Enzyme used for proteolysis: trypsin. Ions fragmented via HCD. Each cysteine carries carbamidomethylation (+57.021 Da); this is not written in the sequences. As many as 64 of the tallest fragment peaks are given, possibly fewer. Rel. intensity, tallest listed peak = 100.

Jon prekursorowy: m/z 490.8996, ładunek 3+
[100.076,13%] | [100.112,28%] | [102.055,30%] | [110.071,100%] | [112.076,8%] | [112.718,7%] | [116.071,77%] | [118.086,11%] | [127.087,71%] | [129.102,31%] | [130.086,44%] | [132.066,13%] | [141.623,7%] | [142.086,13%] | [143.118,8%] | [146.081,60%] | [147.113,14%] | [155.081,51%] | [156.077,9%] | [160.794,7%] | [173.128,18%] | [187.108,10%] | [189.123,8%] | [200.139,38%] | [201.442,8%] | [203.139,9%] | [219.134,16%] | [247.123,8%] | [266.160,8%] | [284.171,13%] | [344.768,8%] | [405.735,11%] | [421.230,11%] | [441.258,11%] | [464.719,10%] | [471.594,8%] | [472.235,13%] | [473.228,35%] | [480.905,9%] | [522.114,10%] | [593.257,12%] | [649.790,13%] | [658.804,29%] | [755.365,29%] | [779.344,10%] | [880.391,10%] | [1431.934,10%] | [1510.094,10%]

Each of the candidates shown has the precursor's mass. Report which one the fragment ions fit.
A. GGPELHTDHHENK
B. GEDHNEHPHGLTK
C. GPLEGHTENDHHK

GPLEGHTENDHHK, labeled C.

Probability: 0.90
Peak assignments: {"y_1 +K": 147.113, "y_2 +H": 284.171, "y_3 +H": 421.230, "y_6 +END": 779.344, "y_7 +T": 880.391, "y_11(2+)": 658.804, "b_2 +GP": 155.081, "y_1-H2O": 129.102, "y_1-NH3": 130.086, "y_2-H2O": 266.160, "y_10-H2O(2+)": 593.257, "a_2": 127.087, "immonium E": 102.055, "immonium H": 110.071}